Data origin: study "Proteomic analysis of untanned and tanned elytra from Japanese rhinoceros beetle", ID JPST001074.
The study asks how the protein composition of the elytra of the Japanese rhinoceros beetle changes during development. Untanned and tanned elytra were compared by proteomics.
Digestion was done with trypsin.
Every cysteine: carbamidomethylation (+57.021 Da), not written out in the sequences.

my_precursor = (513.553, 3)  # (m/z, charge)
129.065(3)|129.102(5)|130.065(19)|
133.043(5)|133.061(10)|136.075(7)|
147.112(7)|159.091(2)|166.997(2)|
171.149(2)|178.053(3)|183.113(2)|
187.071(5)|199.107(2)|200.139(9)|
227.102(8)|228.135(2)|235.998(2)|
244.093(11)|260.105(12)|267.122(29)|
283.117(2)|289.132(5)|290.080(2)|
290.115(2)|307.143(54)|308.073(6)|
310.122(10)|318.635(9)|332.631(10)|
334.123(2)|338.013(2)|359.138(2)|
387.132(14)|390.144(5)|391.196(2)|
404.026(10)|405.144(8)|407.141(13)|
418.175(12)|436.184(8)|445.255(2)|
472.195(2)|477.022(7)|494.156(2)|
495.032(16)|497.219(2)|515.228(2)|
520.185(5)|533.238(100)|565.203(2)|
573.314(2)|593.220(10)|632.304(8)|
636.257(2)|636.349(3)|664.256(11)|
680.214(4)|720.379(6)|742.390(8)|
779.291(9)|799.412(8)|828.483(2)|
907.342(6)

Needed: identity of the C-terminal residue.
K = lysine.

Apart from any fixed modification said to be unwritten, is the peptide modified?
Yes, specifically oxidation on M3.

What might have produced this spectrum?
VCM[Oxidation]WADQVPECK
Estimated confidence: secure, 99%

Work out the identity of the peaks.
| m/z | ion |
|---|---|
| 129.10 | y1-H2O+ |
| 133.04 | imm C(cam) |
| 147.11 | y1+ |
| 159.09 | imm W |
| 187.07 | AD internal |
| 199.11 | PE-CO internal |
| 200.14 | QV-CO internal |
| 227.10 | PE internal |
| 228.14 | QV internal |
| 244.09 | DQ internal |
| 260.11 | b2+ |
| 267.12 | y4++ |
| 289.13 | y2-H2O+ |
| 290.08 | EC internal |
| 290.12 | y2-NH3+ |
| 307.14 | y2+ |
| 308.07 | CM[Oxidation] internal |
| 334.12 | M[Oxidation]W internal |
| 387.13 | PEC internal |
| 407.14 | b3+ |
| 418.18 | y3-H2O+ |
| 436.18 | y3+ |
| 515.23 | y4-H2O+ |
| 520.19 | M[Oxidation]WAD internal |
| 533.24 | y4+ |
| 593.22 | b4+ |
| 632.30 | y5+ |
| 636.26 | a5+ |
| 664.26 | b5+ |
| 779.29 | b6+ |
| 907.34 | b7+ |

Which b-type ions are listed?
b2, b3, b4, b5, b6 and b7.

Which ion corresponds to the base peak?
The peak at m/z 533.238 is assigned to y4+, which represents the last 4 residues (PECK), charge 1+.